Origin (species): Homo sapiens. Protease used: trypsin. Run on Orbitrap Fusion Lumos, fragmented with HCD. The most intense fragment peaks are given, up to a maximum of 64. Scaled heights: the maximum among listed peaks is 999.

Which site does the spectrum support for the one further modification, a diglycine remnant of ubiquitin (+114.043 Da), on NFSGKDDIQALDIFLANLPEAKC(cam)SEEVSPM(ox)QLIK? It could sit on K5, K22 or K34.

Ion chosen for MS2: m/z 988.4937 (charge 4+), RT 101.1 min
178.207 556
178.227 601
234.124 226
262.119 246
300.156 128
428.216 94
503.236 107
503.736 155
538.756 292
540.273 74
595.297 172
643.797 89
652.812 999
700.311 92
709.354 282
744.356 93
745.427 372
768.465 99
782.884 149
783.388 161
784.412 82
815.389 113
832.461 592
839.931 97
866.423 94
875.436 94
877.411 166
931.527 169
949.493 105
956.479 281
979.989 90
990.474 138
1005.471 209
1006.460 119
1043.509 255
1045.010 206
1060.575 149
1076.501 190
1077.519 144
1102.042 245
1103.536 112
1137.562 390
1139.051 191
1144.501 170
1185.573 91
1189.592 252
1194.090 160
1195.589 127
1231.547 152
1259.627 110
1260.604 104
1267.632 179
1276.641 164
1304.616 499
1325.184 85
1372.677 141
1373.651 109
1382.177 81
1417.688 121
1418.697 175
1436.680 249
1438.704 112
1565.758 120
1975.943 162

Answer: K22 (NFSGKDDIQALDIFLANLPEAK(gg)C(cam)SEEVSPM(ox)QLIK). y6 at 745.427, y7 at 832.461 and y12 at 1436.680 can be matched with the modification on K22, but not with it on K34. Checked against b12++ at 652.812, y19++ at 1137.562 and b12 at 1304.616: K22 fits, no fit for K5.

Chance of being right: 0.99
Fragment ions: a2 234.124; b2 262.119; int ALD 300.156; int DIQA 428.216; b9++ 503.236; b10++ 538.756; b11++ 595.297; b12-H2O++ 643.797; b12++ 652.812; int PEAK(gg)C(cam) 700.311; b13++ 709.354; y6 745.427; y7-CH4SO 768.465; b14++ 782.884; b14++ isotope 783.388; y7 832.461; b16-NH3++ 866.423; y14++ 875.436; b8 877.411; y8 931.527; b18-NH3++ 979.989; b9 1005.471; y17++ 1045.010; y9 1060.575; b10 1076.501; y18++ 1102.042; y19++ 1137.562; y20-NH3++ 1185.573; b11 1189.592; y20++ 1194.090; y11-NH3 1259.627; y21++ 1267.632; y11 1276.641; b12 1304.616; b24-H2O++ 1372.677; b13 1417.688; b13 isotope 1418.697; y12 1436.680; y16 1975.943